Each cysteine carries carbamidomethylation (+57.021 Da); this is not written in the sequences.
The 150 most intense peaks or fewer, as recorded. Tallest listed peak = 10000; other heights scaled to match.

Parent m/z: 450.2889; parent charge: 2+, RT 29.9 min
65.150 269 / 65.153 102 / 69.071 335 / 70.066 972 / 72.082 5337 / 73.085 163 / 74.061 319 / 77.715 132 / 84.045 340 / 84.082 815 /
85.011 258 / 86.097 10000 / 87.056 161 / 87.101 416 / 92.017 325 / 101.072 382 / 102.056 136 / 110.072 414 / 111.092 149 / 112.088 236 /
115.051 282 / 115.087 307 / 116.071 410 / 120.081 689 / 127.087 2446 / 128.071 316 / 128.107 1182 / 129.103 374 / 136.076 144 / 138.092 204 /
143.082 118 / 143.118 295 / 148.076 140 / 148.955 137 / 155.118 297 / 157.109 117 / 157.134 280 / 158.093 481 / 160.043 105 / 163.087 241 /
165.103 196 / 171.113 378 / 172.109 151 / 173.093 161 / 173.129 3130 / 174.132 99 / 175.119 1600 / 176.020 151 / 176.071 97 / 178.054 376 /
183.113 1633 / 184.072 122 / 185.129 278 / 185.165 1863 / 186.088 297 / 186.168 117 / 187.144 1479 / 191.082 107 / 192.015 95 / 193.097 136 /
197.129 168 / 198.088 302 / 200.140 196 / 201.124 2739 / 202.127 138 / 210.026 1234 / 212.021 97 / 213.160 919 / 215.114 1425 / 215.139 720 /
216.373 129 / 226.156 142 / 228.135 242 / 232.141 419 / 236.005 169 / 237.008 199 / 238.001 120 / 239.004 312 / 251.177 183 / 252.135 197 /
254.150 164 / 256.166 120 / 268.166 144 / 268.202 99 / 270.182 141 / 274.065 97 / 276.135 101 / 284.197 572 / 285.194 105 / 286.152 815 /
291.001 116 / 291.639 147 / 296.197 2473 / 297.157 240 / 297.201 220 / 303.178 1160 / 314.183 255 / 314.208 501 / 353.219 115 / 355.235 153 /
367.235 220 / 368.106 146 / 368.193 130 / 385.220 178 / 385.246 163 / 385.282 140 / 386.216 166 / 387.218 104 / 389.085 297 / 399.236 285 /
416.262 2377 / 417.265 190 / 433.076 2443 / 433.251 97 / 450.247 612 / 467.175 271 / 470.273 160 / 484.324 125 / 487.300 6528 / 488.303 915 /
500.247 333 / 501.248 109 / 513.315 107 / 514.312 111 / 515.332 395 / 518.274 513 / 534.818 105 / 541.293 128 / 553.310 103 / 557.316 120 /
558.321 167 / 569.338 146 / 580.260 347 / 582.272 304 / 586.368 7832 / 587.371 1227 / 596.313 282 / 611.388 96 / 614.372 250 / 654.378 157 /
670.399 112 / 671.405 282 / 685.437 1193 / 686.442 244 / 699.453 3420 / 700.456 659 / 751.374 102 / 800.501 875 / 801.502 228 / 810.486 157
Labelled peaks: 175.119 is y1+, 232.141 is y2+, 303.178 is y3+, 416.262 is y4+, 487.300 is y5+, 586.368 is y6+, 699.453 is y7+, 800.501 is y8+, 201.124 is b2+, 314.208 is b3+, 157.109 is y1-H2O+, 158.093 is y1-NH3+, 215.114 is y2-NH3+, 286.152 is y3-NH3+, 399.236 is y4-NH3+, 470.273 is y5-NH3+, 569.338 is y6-NH3+, 183.113 is b2-H2O+, 296.197 is b3-H2O+, 173.129 is a2+, 143.118 is internal VA-CO, 157.134 is internal AL-CO, 171.113 is internal VA, 185.129 is internal AL, 185.165 is internal IV-CO, 187.144 is internal TI-CO, 197.129 is internal TI-H2O, 213.160 is internal IV, 215.139 is internal TI, 256.166 is internal ALA, 284.197 is internal IVA, 355.235 is internal VALA, 385.246 is internal TIVA, 72.082 is V immonium, 74.061 is T immonium, 86.097 is L/I immonium, 112.088 is R-NH3 immonium, 73.085 is V immonium isotope, 87.101 is L/I immonium isotope, 174.132 is a2+ isotope, 186.168 is internal IV-CO isotope, 202.127 is b2+ isotope, 297.201 is b3-H2O+ isotope, 417.265 is y4+ isotope, 488.303 is y5+ isotope, 587.371 is y6+ isotope, 700.456 is y7+ isotope, 801.502 is y8+ isotope
Match: VTIVALAGR, probability 0.99
Modified residues: none
Calculated monoisotopic mass: 898.5600 Da
Precursor mass error: +3.6 ppm
Explained intensity: 69%
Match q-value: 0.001
Residues the ladder does not order: none

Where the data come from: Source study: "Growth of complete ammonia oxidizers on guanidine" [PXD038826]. Sample organism: Candidatus Nitrospira inopinata. Enzymatic digestion was performed using trypsin. Which instrument and fragmentation? Q Exactive HF and HCD.